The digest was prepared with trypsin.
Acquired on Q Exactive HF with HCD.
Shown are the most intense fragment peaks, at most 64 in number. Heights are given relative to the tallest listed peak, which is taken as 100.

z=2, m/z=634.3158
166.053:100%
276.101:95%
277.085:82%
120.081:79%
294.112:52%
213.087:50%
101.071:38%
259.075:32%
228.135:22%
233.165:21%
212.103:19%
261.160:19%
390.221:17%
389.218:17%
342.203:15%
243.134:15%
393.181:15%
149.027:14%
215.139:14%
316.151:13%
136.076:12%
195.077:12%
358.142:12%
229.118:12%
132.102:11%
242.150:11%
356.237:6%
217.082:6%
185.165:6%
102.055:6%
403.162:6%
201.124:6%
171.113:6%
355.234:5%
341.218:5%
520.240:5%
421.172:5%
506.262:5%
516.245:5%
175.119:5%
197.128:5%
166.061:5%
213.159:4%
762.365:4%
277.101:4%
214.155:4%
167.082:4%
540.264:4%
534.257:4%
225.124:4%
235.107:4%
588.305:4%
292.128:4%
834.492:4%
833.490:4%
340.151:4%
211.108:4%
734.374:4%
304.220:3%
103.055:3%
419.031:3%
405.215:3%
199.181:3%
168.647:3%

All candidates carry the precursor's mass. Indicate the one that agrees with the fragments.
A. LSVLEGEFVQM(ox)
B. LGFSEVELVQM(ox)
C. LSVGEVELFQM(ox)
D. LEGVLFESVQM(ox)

Answer: B, LGFSEVELVQM(ox). Matched b and y ions per candidate: 4 for A, 9 for B, 3 for C and 4 for D.

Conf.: very strong, 99%
Fragment matches:
166.053 y1 +M(ox)
294.112 y2 +Q
393.181 y3 +V
506.262 y4 +L
734.374 y6 +VE
171.113 b2 +LG
405.215 b4 +FS
534.257 b5 +E
762.365 b7 +VE
276.101 y2-H2O
277.085 y2-NH3
516.245 b5-H2O
292.128 internal GFS
316.151 internal SEV
341.218 internal LVQ
342.203 internal VEL
421.172 internal GFSE
101.071 imm(Q)
102.055 imm(E)
120.081 imm(F)